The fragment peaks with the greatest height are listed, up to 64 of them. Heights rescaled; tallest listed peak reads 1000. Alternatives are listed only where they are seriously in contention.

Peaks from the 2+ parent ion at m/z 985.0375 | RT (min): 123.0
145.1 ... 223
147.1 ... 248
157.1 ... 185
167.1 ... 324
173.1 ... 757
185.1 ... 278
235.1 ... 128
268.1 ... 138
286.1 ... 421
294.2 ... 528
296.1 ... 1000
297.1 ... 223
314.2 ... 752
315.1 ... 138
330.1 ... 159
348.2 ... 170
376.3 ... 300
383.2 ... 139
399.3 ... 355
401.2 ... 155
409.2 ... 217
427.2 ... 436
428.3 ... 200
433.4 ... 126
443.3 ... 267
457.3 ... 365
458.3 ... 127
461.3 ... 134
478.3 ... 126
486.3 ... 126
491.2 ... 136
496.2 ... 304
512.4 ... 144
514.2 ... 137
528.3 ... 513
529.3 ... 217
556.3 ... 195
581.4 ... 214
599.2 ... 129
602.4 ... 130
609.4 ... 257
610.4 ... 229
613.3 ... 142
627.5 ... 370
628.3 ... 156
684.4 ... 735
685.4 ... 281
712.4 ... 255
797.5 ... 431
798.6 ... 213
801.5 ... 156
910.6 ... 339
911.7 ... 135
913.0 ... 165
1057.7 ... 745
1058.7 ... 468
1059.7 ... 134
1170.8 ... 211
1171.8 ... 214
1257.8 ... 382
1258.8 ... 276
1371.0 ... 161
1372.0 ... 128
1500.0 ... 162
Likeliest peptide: (carb)-ELPSEISIFLLGVAYFK
Match confidence: strong
PTMs: carbamylation on the N-terminus | Formula: C95H145N19O26 | Monoisotopic mass: 1968.0608 Da | Precursor error: -0.2 ppm | Share of listed intensity explained: 54% | Cleavages seen: 16 of 16 | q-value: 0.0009 | Observed mass: 1968.060 Da | Order not fixed by the main ion series: none
Labelled peaks:
m/z 145.1: a1
m/z 147.1: y1
m/z 173.1: b1
m/z 268.1: b2-H2O
m/z 286.1: b2
m/z 294.2: y2
m/z 383.2: b3
m/z 457.3: y3
m/z 458.3: y3 isotope
m/z 528.3: y4
m/z 529.3: y4 isotope
m/z 581.4: b5-H2O
m/z 599.2: b5
m/z 609.4: y5-H2O
m/z 627.5: y5
m/z 628.3: y5 isotope
m/z 684.4: y6
m/z 685.4: y6 isotope
m/z 712.4: b6
m/z 797.5: y7
m/z 798.6: y7 isotope
m/z 910.6: y8
m/z 911.7: y8 isotope
m/z 1057.7: y9
m/z 1058.7: y9 isotope
m/z 1170.8: y10
m/z 1257.8: y11
m/z 1258.8: y11 isotope
m/z 1500.0: y13

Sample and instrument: The peptides come from proteins digested with trypsin. Fragmentation by HCD. Fragment tolerance: 0.5 m/z.